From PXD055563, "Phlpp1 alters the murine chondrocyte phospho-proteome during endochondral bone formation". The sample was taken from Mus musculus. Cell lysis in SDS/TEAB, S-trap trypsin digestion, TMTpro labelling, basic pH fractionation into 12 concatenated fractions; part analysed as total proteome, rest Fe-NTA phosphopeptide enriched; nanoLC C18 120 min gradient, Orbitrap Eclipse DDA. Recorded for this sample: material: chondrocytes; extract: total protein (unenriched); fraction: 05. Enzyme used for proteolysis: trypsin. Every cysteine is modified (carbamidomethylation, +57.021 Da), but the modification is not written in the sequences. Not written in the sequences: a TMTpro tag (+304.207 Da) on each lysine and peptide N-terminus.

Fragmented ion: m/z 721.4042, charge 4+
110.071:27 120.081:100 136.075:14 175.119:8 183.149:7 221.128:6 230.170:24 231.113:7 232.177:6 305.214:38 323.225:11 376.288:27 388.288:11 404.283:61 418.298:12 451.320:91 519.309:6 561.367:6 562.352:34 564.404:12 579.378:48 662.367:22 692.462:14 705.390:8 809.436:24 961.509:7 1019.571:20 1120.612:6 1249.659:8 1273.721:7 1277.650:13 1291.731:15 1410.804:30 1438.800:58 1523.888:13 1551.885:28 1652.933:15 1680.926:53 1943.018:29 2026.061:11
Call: VPTVSRPYSFIEFDTFIQK
P(correct): 99%
Other contenders: nothing close
Precursor mass error: +0.1 ppm
Bonds covered: 9 of 18
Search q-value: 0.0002
Protein: Vesicle-trafficking protein SEC22b (Sec22b, O08547)
Protein's organism: Mus musculus
Order taken from the database: P2-S9, F13-D14, T15-F16
Marked peaks: 120.081: immonium F; 136.075: immonium Y; 305.214: whole tag; 376.288: a1; 404.283: b1; 451.320: y1; 561.367: y2-H2O; 562.352: y2-NH3; 579.378: y2; 692.462: y3; 1273.721: b9-H2O; 1291.731: b9; 1410.804: a10; 1438.800: b10; 1523.888: a11; 1551.885: b11; 1652.933: a12; 1680.926: b12; 1943.018: b14; 2026.061: b15-H2O